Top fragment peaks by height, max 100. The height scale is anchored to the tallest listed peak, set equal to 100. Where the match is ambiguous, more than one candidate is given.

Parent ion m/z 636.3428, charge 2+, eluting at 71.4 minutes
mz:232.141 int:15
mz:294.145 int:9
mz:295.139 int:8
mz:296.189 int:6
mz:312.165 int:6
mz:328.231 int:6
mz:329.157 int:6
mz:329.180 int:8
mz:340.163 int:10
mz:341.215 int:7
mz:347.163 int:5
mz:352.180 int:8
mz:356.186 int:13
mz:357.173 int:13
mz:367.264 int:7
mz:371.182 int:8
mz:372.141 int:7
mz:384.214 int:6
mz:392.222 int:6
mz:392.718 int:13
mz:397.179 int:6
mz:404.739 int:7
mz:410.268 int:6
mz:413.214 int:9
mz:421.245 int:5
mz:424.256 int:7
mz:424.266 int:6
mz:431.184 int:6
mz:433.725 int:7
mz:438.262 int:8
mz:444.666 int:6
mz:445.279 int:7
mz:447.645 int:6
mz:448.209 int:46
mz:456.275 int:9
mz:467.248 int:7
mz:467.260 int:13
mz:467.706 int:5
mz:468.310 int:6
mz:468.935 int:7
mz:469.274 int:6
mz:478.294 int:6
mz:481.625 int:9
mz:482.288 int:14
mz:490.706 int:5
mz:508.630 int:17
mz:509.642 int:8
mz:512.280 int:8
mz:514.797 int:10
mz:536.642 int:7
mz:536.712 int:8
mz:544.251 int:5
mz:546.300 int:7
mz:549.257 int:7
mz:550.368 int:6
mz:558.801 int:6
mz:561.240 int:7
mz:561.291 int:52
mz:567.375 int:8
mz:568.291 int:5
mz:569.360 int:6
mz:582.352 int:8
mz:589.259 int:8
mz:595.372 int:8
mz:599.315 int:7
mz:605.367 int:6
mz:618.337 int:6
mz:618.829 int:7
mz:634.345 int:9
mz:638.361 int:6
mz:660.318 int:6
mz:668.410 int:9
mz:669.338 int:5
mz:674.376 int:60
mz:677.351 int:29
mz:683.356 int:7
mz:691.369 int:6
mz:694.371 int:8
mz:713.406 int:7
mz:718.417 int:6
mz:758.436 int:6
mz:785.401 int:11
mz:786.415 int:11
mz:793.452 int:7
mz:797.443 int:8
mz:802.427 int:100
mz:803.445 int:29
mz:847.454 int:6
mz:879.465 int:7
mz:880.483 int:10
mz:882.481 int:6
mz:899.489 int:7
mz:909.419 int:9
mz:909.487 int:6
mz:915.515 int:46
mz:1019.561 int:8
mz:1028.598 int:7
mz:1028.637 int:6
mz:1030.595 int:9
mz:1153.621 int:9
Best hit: ENLLQLLTDGR
Chance of being right: 99%
Modified residues: none; Elemental formula: C54H94N16O19; Monoisotopic mass: 1270.6881 Da; Bond coverage: 7 of 10
Ion assignments: y3-H2O 329.157; a3 329.180; int NLL 341.215; y3 347.163; b3 357.173; y7-H2O++ 392.718; y4-NH3 431.184; y4 448.209; int QLLT 456.275; int LLQL 468.310; int NLLQ 469.274; y9++ 514.797; y5 561.291; y6 674.376; b6-NH3 694.371; y7-NH3 785.401; y7 802.427; y8 915.515; y9 1028.598

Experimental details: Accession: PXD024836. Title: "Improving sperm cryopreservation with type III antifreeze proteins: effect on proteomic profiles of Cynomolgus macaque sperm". The sample: organism: Macaca fascicularis; material: sperm. enzyme=trypsin. Recorded on timsTOF Pro.